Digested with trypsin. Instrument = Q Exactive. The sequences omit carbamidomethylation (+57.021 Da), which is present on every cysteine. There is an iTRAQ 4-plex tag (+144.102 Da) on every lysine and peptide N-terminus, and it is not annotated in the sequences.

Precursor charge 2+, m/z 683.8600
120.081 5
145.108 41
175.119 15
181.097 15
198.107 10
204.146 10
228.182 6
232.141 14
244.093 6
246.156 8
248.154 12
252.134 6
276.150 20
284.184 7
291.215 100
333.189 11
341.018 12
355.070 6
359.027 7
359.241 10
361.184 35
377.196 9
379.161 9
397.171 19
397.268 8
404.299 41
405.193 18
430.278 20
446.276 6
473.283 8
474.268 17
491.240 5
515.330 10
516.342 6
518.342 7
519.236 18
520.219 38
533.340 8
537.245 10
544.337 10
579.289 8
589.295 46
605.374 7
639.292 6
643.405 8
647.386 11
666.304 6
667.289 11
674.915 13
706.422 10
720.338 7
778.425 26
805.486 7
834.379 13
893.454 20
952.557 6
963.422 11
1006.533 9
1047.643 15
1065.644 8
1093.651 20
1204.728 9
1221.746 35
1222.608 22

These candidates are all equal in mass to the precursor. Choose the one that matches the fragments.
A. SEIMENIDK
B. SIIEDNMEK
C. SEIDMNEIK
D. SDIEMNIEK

Best fit: C

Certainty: 0.99
Ion assignments: y1 291.215; y2 404.299; y3 533.340; y4 647.386; y5 778.425; y6 893.454; y7 1006.533; b1 232.141; b2 361.184; b3 474.268; b4 589.295; b5 720.338; b6 834.379; b7 963.422; y3-H2O 515.330; a1 204.146; a2 333.189; a3 446.276; NE internal 244.093; tag ion 145.108